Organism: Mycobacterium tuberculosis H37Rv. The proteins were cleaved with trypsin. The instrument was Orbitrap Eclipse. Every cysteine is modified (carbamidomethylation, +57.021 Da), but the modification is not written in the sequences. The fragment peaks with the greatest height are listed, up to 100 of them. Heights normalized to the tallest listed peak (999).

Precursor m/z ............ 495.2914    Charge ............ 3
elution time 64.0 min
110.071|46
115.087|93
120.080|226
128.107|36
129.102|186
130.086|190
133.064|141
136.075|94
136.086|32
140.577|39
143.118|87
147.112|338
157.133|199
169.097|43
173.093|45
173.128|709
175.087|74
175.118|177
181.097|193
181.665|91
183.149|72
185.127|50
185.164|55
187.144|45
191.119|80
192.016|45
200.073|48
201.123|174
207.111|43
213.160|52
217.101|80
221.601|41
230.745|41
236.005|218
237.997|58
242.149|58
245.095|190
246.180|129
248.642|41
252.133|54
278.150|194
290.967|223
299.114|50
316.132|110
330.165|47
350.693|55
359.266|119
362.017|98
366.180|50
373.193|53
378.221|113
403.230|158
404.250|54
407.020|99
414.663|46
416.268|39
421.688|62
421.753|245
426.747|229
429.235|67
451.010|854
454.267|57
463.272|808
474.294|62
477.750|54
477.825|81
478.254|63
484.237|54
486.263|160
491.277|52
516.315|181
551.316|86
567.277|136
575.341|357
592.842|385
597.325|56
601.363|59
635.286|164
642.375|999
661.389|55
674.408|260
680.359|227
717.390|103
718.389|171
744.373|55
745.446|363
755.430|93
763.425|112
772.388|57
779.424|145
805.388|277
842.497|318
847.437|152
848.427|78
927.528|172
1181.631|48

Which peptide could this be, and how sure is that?
SLVTRPITAEQLR (prob. 99%)

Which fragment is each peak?
173.128: a2 | 175.118: y1 | 201.123: b2 | 592.842: y10²⁺ | 642.375: y11²⁺ | 717.390: y6 | 927.528: y8
Probably mixed in: M[Oxidation]PAVTDLVK (2+), giving 147.112: y1 | 245.095: b2 | 246.180: y2 | 316.132: b3 | 359.266: y3 | 474.294: y4 | 575.341: y5 | 674.408: y6 | 745.446: y7 | 842.497: y8